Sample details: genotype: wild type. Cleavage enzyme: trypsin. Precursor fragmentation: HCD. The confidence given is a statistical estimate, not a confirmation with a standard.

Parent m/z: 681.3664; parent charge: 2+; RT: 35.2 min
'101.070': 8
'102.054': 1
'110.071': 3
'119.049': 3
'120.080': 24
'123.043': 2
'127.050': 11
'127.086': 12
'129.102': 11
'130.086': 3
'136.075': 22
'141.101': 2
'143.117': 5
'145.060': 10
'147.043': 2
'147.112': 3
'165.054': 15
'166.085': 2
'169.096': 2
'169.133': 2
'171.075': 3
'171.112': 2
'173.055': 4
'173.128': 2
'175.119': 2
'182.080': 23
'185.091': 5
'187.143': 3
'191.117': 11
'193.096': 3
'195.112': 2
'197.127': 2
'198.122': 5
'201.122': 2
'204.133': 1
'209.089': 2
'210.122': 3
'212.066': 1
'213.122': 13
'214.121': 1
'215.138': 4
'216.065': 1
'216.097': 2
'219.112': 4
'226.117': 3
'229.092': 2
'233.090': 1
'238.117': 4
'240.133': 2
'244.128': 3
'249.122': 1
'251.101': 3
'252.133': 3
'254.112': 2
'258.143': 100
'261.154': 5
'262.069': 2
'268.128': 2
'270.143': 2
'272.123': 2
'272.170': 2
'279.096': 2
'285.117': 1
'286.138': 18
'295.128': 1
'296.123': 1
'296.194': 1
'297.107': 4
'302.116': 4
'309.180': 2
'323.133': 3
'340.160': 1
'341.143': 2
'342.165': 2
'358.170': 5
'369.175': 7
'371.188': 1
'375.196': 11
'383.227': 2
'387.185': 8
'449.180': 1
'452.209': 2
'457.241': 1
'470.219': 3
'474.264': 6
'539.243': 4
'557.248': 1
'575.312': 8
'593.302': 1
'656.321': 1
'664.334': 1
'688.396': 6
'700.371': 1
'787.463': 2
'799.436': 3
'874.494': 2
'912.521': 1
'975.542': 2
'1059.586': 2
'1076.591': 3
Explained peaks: 258.143 (a2), 286.138 (b2), 129.102 (y1-H2O), 375.196 (y3), 145.060 (a1), 575.312 (y5), 387.185 (b3), 369.175 (b3-H2O), 688.396 (y6), 474.264 (y4), 261.154 (y2), 358.170 (y3-NH3), 215.138 (IT internal), 173.055 (b1), 147.112 (y1), 470.219 (b4-H2O), 130.086 (y1-NH3), 1076.591 (y10), 187.143 (IT-CO internal), 244.128 (y2-NH3), 874.494 (y8), 201.122 (TV internal), 268.128 (b2-H2O), 173.128 (TV-CO internal), 229.092 (NN internal), 975.542 (y9), 787.463 (y7), 197.127 (IT-H2O internal), 557.248 (b5-H2O), 457.241 (y4-NH3), 656.321 (b6-H2O)
Proposed sequence: (+57.02)-DITTSVLTVNNK (probable)
Modifications: carbamidomethylation on the N-terminus
Monoisotopic mass: 1360.7198 Da
Mass error: -1.1 ppm
Share of listed intensity explained: 47%
Precursor neutral mass: 1360.718 Da
Residues whose order the peaks leave open: none